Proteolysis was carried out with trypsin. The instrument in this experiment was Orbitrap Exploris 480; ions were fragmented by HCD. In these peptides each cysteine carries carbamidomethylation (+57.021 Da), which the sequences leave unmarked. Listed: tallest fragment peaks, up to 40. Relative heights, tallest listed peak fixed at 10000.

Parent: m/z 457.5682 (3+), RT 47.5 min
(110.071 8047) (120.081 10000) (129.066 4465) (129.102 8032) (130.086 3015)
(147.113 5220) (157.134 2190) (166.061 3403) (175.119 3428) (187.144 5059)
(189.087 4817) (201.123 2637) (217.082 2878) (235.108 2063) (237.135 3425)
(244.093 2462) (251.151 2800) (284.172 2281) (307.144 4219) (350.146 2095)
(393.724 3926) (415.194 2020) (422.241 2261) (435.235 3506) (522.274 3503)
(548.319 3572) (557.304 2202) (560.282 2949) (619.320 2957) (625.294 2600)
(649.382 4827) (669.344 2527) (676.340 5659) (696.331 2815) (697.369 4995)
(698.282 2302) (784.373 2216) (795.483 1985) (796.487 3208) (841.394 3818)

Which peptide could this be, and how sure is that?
{"IHSPIM(ox)GPSPYR": "secure"}

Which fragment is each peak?
ion	m/z
y(1)	175.12
y(5)	619.32
y(6)	676.34
b(2)	251.15
b(4)	435.24
b(5)	548.32
H immonium	110.07

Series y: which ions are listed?
y1, y5 and y6.

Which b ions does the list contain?
b2, b4 and b5.

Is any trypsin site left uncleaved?
Missed cleavages: none.

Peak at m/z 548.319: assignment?
Assignment for m/z 548.319: b(5), i.e. the first 5 residues (IHSPI), charge 1+.